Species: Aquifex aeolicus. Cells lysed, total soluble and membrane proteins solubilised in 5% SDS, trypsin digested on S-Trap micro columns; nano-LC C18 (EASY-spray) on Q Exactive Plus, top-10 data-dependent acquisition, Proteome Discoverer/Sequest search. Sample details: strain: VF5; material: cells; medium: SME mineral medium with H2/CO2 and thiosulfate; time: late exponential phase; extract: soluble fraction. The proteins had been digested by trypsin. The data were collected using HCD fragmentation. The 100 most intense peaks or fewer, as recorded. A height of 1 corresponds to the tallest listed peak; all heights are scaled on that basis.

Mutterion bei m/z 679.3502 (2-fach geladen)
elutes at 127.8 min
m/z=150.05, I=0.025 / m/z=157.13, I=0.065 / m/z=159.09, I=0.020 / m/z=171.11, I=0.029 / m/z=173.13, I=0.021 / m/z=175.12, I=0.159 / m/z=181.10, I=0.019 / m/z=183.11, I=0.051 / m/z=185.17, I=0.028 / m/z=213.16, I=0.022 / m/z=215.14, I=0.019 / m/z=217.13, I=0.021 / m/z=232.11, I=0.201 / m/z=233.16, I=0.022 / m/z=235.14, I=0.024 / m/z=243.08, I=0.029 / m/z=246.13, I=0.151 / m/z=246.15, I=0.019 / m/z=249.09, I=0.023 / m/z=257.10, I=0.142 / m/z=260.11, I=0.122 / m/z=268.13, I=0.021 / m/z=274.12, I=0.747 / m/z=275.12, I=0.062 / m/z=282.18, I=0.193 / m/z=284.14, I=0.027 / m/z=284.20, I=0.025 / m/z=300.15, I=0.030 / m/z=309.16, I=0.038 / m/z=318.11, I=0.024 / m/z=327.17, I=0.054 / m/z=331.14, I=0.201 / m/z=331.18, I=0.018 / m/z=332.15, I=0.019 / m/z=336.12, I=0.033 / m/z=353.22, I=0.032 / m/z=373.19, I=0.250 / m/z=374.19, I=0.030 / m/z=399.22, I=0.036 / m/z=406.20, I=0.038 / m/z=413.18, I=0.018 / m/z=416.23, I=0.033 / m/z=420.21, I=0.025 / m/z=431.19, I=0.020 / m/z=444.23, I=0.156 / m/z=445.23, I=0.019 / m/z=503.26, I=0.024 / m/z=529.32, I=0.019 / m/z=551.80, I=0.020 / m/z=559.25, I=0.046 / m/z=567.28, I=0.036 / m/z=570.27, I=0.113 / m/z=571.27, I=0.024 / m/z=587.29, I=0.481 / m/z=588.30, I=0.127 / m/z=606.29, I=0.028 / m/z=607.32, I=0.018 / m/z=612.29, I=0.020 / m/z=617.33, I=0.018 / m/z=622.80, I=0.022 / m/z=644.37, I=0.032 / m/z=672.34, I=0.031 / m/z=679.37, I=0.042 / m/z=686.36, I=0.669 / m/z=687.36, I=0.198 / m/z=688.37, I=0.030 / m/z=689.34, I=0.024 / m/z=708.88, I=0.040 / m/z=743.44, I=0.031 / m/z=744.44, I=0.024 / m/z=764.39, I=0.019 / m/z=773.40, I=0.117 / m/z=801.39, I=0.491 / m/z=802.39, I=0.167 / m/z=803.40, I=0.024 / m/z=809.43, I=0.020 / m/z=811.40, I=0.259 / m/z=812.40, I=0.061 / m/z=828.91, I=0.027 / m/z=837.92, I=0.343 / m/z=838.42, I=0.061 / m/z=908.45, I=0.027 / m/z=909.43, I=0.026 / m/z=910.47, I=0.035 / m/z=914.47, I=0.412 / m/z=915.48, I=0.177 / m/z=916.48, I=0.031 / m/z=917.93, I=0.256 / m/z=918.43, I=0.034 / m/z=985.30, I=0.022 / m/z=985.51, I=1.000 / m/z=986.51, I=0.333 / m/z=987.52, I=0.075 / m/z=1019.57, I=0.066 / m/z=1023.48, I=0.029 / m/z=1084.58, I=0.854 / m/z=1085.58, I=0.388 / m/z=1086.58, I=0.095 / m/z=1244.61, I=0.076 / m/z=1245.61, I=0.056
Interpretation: IC(+57.02)VALDVPWER
Probability correct: 99%
PTMs: carbamidomethylation on C2
Chemical formula: C61H96N16O17S
Calculated monoisotopic mass: 1356.6860 Da
Bond coverage: 8 of 10
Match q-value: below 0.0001
Protein: Orotidine 5'-phosphate decarboxylase (pyrF, O67520)
Protein positions: 4-14
Measured neutral mass: 1356.686 Da
Residues whose order the peaks leave open: P8-E10
Fragment matches: 175.12 = y1 +R, 587.29 = y4 +PWE, 686.36 = y5 +V, 801.39 = y6 +D, 914.47 = y7 +L, 985.51 = y8 +A, 1084.58 = y9 +V, 1244.61 = y10 +C(+57.02), 622.80 = y10++, 274.12 = b2 +IC(+57.02), 373.19 = b3 +V, 444.23 = b4 +A, 672.34 = b6 +LD, 570.27 = y4-NH3, 246.13 = a2, 416.23 = a4, 171.11 = internal-VA, 232.11 = internal-C(+57.02)V-CO, 260.11 = internal-C(+57.02)V, 284.14 = internal-PW, 284.20 = internal-VAL, 300.15 = internal-ALD, 331.14 = internal-C(+57.02)VA, 399.22 = internal-VALD, 413.18 = internal-PWE, 159.09 = imm W, 275.12 = b2 M+1, 332.15 = internal-C(+57.02)VA M+1, 374.19 = b3 M+1, 445.23 = b4 M+1, 571.27 = y4-NH3 M+1, 588.30 = y4 M+1, 687.36 = y5 M+1, 688.37 = y5 M+2, 802.39 = y6 M+1, 803.40 = y6 M+2, 915.48 = y7 M+1, 916.48 = y7 M+2, 986.51 = y8 M+1, 987.52 = y8 M+2, 1085.58 = y9 M+1, 1086.58 = y9 M+2, 1245.61 = y10 M+1